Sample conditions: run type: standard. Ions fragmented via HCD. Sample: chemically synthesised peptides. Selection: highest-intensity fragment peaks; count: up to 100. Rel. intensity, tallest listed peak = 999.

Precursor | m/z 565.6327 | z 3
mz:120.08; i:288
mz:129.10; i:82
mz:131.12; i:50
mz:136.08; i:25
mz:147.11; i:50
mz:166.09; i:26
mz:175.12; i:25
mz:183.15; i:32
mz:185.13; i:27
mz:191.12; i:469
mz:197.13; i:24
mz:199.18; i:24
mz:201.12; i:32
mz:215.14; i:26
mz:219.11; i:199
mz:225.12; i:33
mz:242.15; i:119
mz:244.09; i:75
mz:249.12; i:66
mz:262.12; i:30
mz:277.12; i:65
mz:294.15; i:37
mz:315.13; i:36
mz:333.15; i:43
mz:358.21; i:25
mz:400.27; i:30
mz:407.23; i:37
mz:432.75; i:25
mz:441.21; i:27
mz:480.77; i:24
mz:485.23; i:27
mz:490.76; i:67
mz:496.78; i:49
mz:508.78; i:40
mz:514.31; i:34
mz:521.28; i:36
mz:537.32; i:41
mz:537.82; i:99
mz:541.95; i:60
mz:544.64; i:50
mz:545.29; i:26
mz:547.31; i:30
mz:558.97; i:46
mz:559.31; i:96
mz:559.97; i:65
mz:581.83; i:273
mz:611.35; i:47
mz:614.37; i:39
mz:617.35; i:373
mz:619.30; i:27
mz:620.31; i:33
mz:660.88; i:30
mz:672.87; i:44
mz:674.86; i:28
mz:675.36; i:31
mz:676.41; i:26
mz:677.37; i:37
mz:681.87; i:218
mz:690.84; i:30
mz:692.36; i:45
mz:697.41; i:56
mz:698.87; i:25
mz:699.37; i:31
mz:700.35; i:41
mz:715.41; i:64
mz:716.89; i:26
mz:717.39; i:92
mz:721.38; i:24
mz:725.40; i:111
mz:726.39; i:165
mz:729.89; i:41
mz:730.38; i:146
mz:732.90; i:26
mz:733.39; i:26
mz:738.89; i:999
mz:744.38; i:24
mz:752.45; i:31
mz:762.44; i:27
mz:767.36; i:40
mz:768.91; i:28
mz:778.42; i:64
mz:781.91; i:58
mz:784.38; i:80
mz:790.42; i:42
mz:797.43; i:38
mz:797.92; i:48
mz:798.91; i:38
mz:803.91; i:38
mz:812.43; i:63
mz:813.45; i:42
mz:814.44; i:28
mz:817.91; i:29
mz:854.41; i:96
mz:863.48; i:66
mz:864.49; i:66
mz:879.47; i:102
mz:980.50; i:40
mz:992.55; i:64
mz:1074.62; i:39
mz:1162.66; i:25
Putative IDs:
#1 AFNEAGLLTTYNPRK | 99%
PTMs: none; Theoretical neutral mass: 1693.8788 Da; Mass error: -1.5 ppm; Intensity explained: 57%; Backbone bonds with an ion: 12 of 14; Precursor neutral mass: 1693.876 Da
Fragment assignments: y1+ 147.11 | y3+ 400.27 | y4+ 514.31 | y5+ 677.37 | y6+ 778.42 | y7+ 879.47 | y8+ 992.55 | y8++ 496.78 | y10+ 1162.66 | y10++ 581.83 | y11++ 617.35 | y12++ 681.87 | y13++ 738.89 | y14++ 812.43 | y14+++ 541.95 | b2+ 219.11 | b3+ 333.15 | y1-H2O+ 129.10 | y12-H2O++ 672.87 | y13-H2O++ 729.89 | y13-NH3++ 730.38 | y14-NH3++ 803.91 | a2+ 191.12 | int LT-H2O 197.13 | int LT 215.14 | int AGL 242.15 | int NE 244.09 | int FN 262.12 | int NEA 315.13 | F immonium 120.08 | Y immonium 136.08